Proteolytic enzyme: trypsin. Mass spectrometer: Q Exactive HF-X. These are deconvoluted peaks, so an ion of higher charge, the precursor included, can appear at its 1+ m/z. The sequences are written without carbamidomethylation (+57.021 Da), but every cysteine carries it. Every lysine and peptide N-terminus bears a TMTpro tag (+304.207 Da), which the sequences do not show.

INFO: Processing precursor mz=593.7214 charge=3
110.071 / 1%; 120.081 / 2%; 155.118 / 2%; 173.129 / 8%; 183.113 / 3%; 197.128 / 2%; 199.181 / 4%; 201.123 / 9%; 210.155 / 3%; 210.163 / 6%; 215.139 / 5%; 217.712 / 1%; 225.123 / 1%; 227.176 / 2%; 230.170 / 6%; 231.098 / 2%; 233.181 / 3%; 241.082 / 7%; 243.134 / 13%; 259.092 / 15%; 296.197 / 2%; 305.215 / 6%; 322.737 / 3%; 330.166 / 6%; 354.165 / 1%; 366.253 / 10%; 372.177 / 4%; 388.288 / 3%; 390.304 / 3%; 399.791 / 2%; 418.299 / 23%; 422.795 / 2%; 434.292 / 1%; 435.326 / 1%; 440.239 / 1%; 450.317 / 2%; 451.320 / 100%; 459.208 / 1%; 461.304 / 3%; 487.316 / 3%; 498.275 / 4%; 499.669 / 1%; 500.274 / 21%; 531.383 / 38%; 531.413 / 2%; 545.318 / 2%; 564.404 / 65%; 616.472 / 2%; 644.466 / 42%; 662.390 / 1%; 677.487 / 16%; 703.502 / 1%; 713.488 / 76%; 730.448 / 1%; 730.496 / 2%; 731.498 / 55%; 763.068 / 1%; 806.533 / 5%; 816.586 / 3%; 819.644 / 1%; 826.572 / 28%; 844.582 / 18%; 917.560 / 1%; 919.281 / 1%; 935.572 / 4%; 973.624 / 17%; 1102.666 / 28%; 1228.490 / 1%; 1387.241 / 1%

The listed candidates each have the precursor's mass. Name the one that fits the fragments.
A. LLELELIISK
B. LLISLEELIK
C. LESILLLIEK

B, i.e. LLISLEELIK. b and y ions matched in the spectrum: 3 for A, 12 for B and 4 for C.

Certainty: 0.99
Assignments: y1 = 451.320; b4-H2O = 713.488; y2 = 564.404; b4 = 731.498; b3 = 644.466; b2 = 531.383; b5-H2O = 826.572; b7 = 1102.666; b1 = 418.299; b5 = 844.582; b6 = 973.624; y3 = 677.487; internal-EE = 259.092; internal-LE = 243.134; internal-IS = 201.123; internal-IS-CO = 173.129; internal-EE-H2O = 241.082; internal-SLE = 330.166; intact tag = 305.215; y4 = 806.533; internal-LE-CO = 215.139; internal-LEE = 372.177; y5 = 935.572; internal-LI-CO = 199.181; internal-IS-H2O = 183.113; a1 = 390.304; a5 = 816.586; internal-EE-CO = 231.098; internal-LI = 227.176; a3 = 616.472; y1-NH3 = 434.292; y5-H2O = 917.560; internal-LE-H2O = 225.123; a4 = 703.502; internal-SLEE = 459.208; internal-LEE-H2O = 354.165